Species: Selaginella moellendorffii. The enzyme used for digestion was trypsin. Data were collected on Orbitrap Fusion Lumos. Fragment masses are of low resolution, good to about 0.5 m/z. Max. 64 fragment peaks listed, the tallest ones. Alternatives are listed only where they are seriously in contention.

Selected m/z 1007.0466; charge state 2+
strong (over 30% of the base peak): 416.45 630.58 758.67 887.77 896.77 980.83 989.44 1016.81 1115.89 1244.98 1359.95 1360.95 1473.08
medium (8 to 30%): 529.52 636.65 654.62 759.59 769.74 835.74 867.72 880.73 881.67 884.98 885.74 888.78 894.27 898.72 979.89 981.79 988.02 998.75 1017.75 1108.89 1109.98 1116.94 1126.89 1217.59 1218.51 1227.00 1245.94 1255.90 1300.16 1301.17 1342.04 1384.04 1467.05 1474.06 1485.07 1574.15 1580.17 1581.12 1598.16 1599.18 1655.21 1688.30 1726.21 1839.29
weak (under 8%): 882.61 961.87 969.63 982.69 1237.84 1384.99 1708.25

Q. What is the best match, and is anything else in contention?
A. LLVNTLDEVEEQTLGALR (confident, 99%)

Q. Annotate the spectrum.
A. 1359.95 = y12, 1016.81 = y9, 887.77 = y8, 1115.89 = y10, 1244.98 = y11, 758.67 = y7, 630.58 = y6, 416.45 = y4, 980.83 = b9-NH3, 1473.08 = y13, 1360.95 = y12 M+1, 1017.75 = y9 M+1, 881.67 = b8-NH3, 979.89 = b9-H2O, 1384.04 = b12, 1598.16 = b14, 1580.17 = b14-H2O, 529.52 = y5, 1726.21 = b16, 1255.90 = b11, 1574.15 = y14, 1485.07 = b13, 1126.89 = b10, 894.27 = y16^2, 898.72 = b8, 1245.94 = y11 M+1, 888.78 = y8 M+1, 1116.94 = y10 M+1, 1839.29 = b17, 880.73 = b8-H2O, 1688.30 = y15, 1655.21 = b15, 769.74 = b7, 981.79 = b9-NH3 M+1, 759.59 = y7 M+1, 1474.06 = y13 M+1, 636.65 = b6-H2O, 654.62 = b6, 1108.89 = b10-H2O, 1467.05 = b13-H2O, 1599.18 = b14 M+1, 969.63 = a9, 1384.99 = b12 M+1, 1708.25 = b16-H2O, 882.61 = b8-NH3 M+1, 1237.84 = b11-H2O

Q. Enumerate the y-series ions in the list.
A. y4, y5, y6, y7, y8, y9, y10, y11, y12, y13, y14, y15 and y16.

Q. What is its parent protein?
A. Uncharacterized protein (SELMODRAFT_94502, D8RI49), residues 75 to 92; it is shared, with other genes numbering 1.

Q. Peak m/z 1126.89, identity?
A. Assignment for m/z 1126.89: b10, i.e. the first 10 residues (LLVNTLDEVE), charge 1+.